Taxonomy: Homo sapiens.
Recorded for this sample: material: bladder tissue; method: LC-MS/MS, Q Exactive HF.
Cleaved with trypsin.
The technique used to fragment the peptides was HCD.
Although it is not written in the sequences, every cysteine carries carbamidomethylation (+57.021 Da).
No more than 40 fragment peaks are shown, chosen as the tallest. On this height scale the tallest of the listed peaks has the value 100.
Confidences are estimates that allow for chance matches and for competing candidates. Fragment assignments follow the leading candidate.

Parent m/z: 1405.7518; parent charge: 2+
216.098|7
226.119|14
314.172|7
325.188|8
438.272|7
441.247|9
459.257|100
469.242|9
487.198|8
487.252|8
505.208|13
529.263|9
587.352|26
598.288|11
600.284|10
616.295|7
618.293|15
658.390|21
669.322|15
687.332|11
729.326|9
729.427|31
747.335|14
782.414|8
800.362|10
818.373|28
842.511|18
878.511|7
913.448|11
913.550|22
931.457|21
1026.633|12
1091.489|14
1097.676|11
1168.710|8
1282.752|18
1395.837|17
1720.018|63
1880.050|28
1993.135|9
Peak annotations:
ion	m/z
y4	459.257
y5	587.352
y6	658.390
y7	729.427
y8	842.511
y9	913.550
y10	1026.633
y11	1097.676
y12	1168.710
y13	1282.752
y14	1395.837
y17	1720.018
y18	1880.050
y19	1993.135
b5	505.208
b6	618.293
b7	747.335
b8	818.373
b9	931.457
b10	1091.489
y4-H2O	441.247
b5-H2O	487.198
b6-H2O	600.284
b7-H2O	729.326
b8-H2O	800.362
b9-H2O	913.448
SQ internal	216.098
PQ internal	226.119
LEA internal	314.172
PQV internal	325.188
PQVI internal	438.272
ID: MSASQLEALCPQVINAALALAAKPQSK, probability 99%
Mods: only the fixed ones | Intensity explained: 87% | Bonds covered: 17 of 26